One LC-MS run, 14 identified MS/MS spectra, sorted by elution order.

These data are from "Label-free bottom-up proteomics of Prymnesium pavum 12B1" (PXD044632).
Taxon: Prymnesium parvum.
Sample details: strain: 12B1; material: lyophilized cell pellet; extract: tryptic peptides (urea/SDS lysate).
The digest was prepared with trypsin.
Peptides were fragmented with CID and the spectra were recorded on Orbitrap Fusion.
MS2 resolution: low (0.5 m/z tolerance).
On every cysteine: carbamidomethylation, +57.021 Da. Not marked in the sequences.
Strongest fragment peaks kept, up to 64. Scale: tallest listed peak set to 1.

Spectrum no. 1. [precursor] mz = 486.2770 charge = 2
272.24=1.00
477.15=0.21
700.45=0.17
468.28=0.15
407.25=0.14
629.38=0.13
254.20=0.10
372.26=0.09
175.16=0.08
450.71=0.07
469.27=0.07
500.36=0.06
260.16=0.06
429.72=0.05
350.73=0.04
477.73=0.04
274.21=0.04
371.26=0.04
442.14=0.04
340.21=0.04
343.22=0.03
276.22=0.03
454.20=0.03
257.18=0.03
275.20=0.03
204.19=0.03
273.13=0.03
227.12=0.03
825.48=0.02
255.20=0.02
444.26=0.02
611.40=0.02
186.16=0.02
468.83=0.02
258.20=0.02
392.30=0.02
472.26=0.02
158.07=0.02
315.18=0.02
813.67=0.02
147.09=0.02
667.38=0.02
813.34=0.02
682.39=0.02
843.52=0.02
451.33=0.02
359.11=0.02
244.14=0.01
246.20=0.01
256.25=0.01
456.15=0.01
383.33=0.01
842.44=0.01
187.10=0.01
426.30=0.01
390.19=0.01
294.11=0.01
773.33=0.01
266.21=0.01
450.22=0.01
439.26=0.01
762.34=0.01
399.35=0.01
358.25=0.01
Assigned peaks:
y2 204.19
y3 275.20
y4 372.26
y5 500.36
y6 629.38
y7 700.45
y7++ 350.73
y8++ 407.25
b3 272.24
b4 343.22
b9 825.48
y2-H2O 186.16
y3-H2O 257.18
y6-H2O 611.40
b3-H2O 254.20
b5-H2O 454.20
a5 444.26
precursor-H2O++ 477.15
Best candidate: ASLAEKPAGK (0.99)
Modifications: none | Neutral mass: 970.539 Da

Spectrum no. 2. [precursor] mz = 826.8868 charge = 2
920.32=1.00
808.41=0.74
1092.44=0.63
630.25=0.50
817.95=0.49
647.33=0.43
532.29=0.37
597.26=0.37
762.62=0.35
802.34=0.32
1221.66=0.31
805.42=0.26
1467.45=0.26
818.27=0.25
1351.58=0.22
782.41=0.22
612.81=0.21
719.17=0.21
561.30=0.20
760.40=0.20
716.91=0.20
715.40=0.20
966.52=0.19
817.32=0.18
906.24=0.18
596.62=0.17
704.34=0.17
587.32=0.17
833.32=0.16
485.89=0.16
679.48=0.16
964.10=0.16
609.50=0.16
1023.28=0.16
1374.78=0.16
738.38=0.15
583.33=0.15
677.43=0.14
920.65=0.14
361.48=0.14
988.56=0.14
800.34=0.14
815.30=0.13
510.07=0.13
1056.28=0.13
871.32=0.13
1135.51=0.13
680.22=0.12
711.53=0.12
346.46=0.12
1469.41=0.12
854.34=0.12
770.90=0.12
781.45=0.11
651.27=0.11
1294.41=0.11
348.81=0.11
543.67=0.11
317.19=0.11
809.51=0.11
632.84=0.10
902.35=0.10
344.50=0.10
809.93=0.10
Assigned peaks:
y3 361.48
y5 532.29
y6 647.33
y8 833.32
y9 920.32
y11 1092.44
y12 1221.66
b5 561.30
y6-NH3 630.25
y9-H2O 902.35
b7-H2O 715.40
b8-H2O 802.34
b10-H2O 988.56
precursor-H2O++ 817.95
Best candidate: TTQTETASSVDGNSVR (0.90)
Modifications: none | Neutral mass: 1651.759 Da

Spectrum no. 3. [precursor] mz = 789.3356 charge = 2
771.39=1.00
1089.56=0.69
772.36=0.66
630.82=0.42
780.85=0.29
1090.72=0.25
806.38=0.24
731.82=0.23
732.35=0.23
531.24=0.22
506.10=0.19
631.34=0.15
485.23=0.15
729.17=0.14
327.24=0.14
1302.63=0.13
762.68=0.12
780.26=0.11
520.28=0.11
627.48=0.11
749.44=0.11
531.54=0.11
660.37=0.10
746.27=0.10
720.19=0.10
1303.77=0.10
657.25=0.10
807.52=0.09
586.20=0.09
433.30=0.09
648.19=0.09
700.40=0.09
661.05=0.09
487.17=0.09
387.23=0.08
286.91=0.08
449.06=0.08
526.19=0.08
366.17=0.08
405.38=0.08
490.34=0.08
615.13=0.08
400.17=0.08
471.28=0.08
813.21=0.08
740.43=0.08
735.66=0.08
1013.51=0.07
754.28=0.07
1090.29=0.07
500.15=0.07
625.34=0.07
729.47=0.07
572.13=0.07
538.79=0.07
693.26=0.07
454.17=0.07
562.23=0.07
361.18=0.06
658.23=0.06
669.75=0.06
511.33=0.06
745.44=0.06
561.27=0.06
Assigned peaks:
y3 405.38
y4 520.28
y6 749.44
y7 806.38
y9 1089.56
y11++ 630.82
y13++ 731.82
b6 586.20
b12 1302.63
y3-H2O 387.23
b5-H2O 471.28
b7-H2O 754.28
precursor-H2O++ 780.26
y7 M+1 807.52
b12 M+1 1303.77
Best candidate: DSDGNPWGTKDEEK (0.99)
Modifications: none | Neutral mass: 1576.657 Da

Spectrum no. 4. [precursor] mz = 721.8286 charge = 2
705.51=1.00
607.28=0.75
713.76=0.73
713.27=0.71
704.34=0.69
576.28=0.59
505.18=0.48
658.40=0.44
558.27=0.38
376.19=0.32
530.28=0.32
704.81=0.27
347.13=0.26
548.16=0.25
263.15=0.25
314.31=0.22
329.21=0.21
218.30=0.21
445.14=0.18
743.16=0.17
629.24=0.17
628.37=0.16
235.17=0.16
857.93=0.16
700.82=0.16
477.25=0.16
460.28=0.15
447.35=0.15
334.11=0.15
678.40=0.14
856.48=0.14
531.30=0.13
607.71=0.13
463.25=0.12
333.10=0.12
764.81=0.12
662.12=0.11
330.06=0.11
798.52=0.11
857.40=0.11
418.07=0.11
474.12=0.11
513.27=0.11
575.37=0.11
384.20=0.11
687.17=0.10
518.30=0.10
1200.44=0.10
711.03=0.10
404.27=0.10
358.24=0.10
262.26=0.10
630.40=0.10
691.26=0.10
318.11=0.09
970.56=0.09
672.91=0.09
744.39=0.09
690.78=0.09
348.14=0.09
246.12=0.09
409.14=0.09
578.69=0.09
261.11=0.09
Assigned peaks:
y5 628.37
y7 856.48
b5 474.12
precursor-H2O++ 713.27
precursor-NH3++ 713.76
Best candidate: EGGETLIDSCHPK (0.90)
Modifications: only the fixed ones | Neutral mass: 1441.643 Da

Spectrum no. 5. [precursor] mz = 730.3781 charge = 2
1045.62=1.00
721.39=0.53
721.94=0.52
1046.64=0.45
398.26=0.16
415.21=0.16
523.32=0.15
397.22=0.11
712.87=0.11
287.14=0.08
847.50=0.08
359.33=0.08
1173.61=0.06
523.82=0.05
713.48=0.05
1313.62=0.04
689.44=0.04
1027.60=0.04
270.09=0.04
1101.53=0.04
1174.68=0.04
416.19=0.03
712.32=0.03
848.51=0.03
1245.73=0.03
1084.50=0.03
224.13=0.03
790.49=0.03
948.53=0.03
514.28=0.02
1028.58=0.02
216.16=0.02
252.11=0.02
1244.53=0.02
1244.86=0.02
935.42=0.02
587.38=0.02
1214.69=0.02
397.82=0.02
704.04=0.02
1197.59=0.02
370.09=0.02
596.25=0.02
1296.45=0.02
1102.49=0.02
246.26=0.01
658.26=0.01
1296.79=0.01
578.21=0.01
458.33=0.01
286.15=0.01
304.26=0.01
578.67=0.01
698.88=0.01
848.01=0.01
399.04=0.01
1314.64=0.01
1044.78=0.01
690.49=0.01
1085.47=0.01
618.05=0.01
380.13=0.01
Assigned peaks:
y3 359.33
y4 458.33
y6 689.44
y7 790.49
y8 847.50
y9 948.53
y10 1045.62
y10++ 523.32
y11 1173.61
b2 216.16
b3 287.14
b4 415.21
b11 1101.53
y10-H2O 1027.60
y10-H2O++ 514.28
b3-NH3 270.09
b4-H2O 397.22
b4-NH3 398.26
b11-NH3 1084.50
precursor-H2O++ 721.39
b4 M+1 416.19
y6 M+1 690.49
y10 M+1 1046.64
b11-NH3 M+1 1085.47
b11 M+1 1102.49
y11 M+1 1174.68
Best candidate: QSAQPTGTCAVLVK (0.99)
Modifications: only the fixed ones | Neutral mass: 1458.742 Da

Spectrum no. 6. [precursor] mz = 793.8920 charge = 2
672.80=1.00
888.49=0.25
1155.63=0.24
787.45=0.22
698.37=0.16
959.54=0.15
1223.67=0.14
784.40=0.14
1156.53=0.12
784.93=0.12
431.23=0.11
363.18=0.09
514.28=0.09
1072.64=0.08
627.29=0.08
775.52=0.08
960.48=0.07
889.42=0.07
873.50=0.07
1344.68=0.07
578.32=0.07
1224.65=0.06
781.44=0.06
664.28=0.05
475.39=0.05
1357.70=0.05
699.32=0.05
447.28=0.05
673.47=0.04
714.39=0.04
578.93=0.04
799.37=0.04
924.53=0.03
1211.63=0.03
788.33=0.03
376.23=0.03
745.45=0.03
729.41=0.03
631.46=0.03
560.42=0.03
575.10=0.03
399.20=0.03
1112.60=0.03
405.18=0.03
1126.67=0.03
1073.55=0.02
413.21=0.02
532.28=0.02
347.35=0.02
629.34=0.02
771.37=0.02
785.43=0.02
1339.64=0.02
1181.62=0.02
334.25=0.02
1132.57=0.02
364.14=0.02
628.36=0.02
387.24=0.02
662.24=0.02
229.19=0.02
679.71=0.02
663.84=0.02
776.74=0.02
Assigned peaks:
y3 376.23
y4 475.39
y6 631.46
y7 745.45
y8 873.50
y10 1132.57
y12 1344.68
y12++ 672.80
b6 714.39
b10 1112.60
b11 1211.63
b12 1339.64
precursor-H2O++ 784.93
Best candidate: LEPDCVQNGVVQTK (0.99)
Modifications: only the fixed ones | Neutral mass: 1585.769 Da

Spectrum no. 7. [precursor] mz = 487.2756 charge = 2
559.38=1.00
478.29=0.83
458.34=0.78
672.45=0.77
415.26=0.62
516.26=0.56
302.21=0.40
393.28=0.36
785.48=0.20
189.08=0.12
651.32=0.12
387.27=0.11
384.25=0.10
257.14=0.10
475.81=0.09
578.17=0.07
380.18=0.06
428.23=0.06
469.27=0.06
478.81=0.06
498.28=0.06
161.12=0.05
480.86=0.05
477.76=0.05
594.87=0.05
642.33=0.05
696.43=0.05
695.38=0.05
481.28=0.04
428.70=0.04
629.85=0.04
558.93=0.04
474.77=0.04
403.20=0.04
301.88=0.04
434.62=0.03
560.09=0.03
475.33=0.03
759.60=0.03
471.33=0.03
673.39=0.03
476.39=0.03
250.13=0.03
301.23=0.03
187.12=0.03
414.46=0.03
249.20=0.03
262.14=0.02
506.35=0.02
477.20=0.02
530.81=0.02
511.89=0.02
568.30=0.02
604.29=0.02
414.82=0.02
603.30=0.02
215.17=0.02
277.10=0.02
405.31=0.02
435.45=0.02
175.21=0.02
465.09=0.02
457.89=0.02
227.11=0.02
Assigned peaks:
y1 175.21
y2 262.14
y4 458.34
y5 559.38
y6 672.45
y7 785.48
y7++ 393.28
b2 189.08
b3 302.21
b4 415.26
b5 516.26
y7-H2O++ 384.25
b5-H2O 498.28
a2 161.12
a4 387.27
precursor-H2O++ 478.29
y6 M+1 673.39
Best candidate: GMILTPVSR (0.99)
Modifications: none | Neutral mass: 972.537 Da

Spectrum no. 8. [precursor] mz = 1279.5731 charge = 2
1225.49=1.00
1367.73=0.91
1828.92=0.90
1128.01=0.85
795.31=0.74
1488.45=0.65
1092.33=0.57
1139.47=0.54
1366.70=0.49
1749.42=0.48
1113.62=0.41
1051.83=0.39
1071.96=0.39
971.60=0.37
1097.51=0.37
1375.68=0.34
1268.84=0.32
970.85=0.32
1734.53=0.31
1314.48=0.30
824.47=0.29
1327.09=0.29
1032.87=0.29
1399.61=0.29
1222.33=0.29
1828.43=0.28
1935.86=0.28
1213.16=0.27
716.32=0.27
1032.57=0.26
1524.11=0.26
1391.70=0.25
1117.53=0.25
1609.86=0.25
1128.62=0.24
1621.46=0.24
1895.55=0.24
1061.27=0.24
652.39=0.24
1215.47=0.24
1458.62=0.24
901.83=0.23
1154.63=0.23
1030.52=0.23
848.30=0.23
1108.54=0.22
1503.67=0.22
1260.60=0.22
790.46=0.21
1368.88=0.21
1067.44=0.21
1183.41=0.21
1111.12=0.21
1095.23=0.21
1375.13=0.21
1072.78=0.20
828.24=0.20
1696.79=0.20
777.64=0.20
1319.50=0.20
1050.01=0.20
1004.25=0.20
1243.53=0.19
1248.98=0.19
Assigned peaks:
y7 795.31
y10 1139.47
y12 1375.68
y13 1488.45
y17 1828.92
b10 or y18++ 971.60
y21++ or b22++ 1128.01
Best candidate: SSEPSELPSGVIVHNDDMATGMER (0.90)
Modifications: none | Neutral mass: 2557.132 Da

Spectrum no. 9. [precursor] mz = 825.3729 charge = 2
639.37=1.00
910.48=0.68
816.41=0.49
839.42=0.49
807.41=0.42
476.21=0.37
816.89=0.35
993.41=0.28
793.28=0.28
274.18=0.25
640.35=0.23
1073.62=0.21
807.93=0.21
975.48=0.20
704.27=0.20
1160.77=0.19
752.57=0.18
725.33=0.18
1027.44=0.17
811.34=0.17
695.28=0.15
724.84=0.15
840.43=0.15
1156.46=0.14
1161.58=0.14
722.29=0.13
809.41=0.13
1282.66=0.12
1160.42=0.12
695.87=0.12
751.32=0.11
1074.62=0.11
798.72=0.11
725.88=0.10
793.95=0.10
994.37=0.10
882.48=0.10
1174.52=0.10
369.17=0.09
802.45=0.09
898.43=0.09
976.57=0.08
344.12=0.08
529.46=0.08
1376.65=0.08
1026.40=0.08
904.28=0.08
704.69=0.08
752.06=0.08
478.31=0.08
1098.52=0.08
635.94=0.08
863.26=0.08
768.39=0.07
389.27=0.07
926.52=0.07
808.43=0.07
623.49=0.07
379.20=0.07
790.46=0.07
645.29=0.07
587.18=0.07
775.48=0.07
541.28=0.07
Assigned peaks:
y2 274.18
y3 389.27
y4 476.21
y5 639.37
y7 839.42
y8 910.48
y9 1073.62
y11++ 645.29
y12++ 695.28
b7 811.34
b8 898.43
b10 1174.52
b12 1376.65
y11-H2O++ 635.94
y13-H2O++ 752.06
b3-H2O 344.12
b6-H2O 722.29
b7-H2O 793.28
b9-H2O 993.41
b10-H2O 1156.46
precursor-H2O++ 816.41
y5 M+1 640.35
y7 M+1 840.43
b9-H2O M+1 994.37
y9 M+1 1074.62
Best candidate: EMTQSYASIYSDVR (0.99)
Modifications: none | Neutral mass: 1648.731 Da

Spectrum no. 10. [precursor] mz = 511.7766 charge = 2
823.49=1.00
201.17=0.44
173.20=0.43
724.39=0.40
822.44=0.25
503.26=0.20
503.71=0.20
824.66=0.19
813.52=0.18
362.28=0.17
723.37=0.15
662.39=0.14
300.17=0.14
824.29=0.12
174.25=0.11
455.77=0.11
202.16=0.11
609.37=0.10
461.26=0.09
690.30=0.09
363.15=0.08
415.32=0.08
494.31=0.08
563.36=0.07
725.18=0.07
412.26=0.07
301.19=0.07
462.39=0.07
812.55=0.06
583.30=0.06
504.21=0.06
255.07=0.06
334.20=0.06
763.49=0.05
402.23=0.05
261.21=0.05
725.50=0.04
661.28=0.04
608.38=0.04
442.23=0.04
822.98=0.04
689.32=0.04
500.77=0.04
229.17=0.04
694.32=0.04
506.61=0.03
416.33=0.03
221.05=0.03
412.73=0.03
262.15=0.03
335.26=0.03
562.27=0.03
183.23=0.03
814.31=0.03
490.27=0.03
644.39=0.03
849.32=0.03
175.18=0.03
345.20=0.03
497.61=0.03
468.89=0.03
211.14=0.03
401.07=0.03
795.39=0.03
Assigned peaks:
y2 261.21
y3 362.28
y4 461.26
y5 608.38
y6 723.37
y7 822.44
b2 201.17
b3 300.17
b4 415.32
b5 562.27
b6 661.28
y3-NH3 345.20
a2 173.20
Best candidate: SLVDFVTNK (0.99)
Modifications: none | Neutral mass: 1021.539 Da

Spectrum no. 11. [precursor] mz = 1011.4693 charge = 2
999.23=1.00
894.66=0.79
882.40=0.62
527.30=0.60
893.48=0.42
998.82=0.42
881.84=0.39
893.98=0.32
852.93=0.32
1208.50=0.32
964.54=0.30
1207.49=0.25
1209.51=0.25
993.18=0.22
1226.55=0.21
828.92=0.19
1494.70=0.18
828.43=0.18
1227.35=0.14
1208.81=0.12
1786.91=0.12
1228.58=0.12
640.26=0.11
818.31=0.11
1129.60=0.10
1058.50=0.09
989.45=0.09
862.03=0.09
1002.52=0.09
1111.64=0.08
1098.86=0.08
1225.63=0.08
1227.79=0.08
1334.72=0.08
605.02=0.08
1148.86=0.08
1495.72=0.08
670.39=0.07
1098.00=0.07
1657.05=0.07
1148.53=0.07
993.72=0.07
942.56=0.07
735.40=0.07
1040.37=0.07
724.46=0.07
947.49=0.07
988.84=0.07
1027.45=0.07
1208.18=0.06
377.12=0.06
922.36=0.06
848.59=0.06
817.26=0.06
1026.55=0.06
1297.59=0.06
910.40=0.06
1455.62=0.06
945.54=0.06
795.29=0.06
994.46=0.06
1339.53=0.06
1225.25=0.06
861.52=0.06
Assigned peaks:
y3 377.12
y7 735.40
y9 893.48
y10 964.54
y12 1148.53
y13 1334.72
y17++ 852.93
b9 945.54
b10 1058.50
b11 1129.60
y8-H2O 818.31
y10-NH3 947.49
b7-H2O 670.39
b10-H2O 1040.37
b11-H2O 1111.64
precursor-H2O++ 1002.52
Best candidate: TSEPGSEWALAGTTSAVDSR (0.90)
Modifications: none | Neutral mass: 2020.924 Da

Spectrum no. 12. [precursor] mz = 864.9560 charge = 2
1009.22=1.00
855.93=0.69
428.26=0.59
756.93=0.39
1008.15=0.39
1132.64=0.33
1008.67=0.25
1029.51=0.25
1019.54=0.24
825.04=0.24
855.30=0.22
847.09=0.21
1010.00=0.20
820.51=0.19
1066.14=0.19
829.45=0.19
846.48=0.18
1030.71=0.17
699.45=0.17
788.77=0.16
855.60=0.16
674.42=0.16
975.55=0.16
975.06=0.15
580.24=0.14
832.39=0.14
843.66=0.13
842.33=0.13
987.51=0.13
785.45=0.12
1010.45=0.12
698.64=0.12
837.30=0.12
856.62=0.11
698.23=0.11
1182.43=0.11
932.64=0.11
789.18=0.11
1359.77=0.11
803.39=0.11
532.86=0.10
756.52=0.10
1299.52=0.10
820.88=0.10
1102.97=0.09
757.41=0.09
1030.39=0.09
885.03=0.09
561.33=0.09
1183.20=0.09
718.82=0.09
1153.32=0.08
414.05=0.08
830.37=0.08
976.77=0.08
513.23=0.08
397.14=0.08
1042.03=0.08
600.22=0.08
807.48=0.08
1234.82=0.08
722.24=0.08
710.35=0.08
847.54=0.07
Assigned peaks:
y6 674.42
y7 803.39
y8 932.64
y9 1019.54
y10 1132.64
y12 1359.77
b6 710.35
y7-H2O 785.45
b5-NH3 580.24
precursor-H2O++ 855.93
Best candidate: QLQQVLSEETIEGVR (0.90)
Modifications: none | Neutral mass: 1727.897 Da

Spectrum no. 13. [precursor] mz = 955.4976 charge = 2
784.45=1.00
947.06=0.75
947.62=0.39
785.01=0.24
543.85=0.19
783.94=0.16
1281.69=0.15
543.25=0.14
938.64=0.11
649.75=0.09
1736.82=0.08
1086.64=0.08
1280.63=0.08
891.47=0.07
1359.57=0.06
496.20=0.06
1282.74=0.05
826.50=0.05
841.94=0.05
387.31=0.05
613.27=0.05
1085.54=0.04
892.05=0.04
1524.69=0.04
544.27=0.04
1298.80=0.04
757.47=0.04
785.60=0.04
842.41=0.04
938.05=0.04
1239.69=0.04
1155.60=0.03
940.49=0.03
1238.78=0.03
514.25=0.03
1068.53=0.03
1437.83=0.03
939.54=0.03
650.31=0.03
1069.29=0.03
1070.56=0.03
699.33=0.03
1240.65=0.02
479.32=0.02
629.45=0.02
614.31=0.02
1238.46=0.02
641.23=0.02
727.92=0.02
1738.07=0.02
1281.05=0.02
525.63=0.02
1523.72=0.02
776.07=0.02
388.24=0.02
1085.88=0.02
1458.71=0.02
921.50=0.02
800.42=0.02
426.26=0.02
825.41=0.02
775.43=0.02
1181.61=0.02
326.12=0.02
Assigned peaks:
y3 387.31
y5 629.45
y7 842.41
y9 1085.54
y9++ 543.25
y11++ 649.75
y14++ 783.94
b5 514.25
b6 613.27
b12 1281.69
b14 1523.72
y8-H2O 938.64
y11-NH3 1280.63
b3-H2O 326.12
b5-H2O 496.20
b6 M+1 614.31
b12 M+1 1282.74
Best candidate: EVDIGVPDENGRLEVLR (0.99)
Modifications: none | Neutral mass: 1908.981 Da

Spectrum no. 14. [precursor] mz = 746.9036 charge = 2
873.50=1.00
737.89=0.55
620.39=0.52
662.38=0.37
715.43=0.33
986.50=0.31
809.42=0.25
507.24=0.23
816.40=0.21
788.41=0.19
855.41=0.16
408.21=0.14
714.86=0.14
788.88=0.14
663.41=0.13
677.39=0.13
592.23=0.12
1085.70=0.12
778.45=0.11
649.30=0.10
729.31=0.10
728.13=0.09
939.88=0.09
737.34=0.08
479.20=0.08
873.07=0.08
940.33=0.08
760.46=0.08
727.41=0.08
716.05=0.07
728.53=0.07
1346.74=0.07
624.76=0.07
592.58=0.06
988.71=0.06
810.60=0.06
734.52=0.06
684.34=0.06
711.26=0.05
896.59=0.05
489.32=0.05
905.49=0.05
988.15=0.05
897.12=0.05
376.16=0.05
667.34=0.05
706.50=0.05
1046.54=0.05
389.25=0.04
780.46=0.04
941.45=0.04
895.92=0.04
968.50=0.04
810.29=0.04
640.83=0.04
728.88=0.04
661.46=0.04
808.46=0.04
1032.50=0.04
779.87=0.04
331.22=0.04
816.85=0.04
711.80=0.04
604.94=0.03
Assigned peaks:
y3 389.25
y6 715.43
y7 816.40
y8 873.50
y9 986.50
y10 1085.70
b3 408.21
b4 507.24
b5 620.39
b6 677.39
b7 778.45
b12 1346.74
y8-H2O 855.41
y9-H2O 968.50
b4-H2O 489.32
b7-H2O 760.46
a4 479.20
a5 592.23
precursor-H2O++ 737.89
Best candidate: LMYVLGTPTQLEK (0.99)
Modifications: none | Neutral mass: 1491.793 Da